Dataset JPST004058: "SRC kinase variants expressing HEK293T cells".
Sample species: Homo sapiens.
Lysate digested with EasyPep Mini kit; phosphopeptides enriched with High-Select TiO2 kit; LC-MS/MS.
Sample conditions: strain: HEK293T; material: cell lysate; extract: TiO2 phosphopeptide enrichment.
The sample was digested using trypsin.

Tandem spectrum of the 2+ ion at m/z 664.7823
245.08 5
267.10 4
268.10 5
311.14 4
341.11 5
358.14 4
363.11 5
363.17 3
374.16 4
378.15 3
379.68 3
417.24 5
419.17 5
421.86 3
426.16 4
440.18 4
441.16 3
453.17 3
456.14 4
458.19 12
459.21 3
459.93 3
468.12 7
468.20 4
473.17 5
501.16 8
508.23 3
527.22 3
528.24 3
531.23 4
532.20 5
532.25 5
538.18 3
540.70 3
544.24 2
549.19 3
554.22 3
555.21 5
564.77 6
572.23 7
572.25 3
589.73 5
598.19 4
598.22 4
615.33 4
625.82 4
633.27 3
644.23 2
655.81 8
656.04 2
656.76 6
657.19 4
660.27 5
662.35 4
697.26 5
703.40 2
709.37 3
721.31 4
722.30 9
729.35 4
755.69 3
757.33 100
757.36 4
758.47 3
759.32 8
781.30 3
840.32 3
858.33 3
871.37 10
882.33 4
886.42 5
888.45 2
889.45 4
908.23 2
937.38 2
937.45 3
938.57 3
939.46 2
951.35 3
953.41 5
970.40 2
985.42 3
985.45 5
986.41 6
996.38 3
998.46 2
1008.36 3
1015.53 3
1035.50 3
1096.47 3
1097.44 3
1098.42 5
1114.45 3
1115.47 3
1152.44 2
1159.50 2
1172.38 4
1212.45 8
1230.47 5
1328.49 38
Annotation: [(358.14, "int(ENN)"), (440.18, "b4-H2O"), (441.16, "b4-NH3"), (458.19, "b4"), (531.23, "y3"), (544.24, "a5"), (554.22, "b5-H2O"), (555.21, "b5-NH3"), (572.23, "b5"), (660.27, "y4"), (757.33, "y5"), (781.30, "b7-NH3"), (871.37, "y6"), (985.42, "y7"), (1097.44, "y8-NH3"), (1114.45, "y8"), (1212.45, "y9-NH3")]
Proposed peptide: VDENNPEY(+79.97)LR, 0.99
Mods: phosphorylation on Y8
Monoisotopic mass: 1327.5446 Da
Backbone bonds with an ion: 6 of 9
Protein: Alpha-adducin (ADD1, P35611)
Position in protein: 28-37
Precursor neutral mass: 1327.550 Da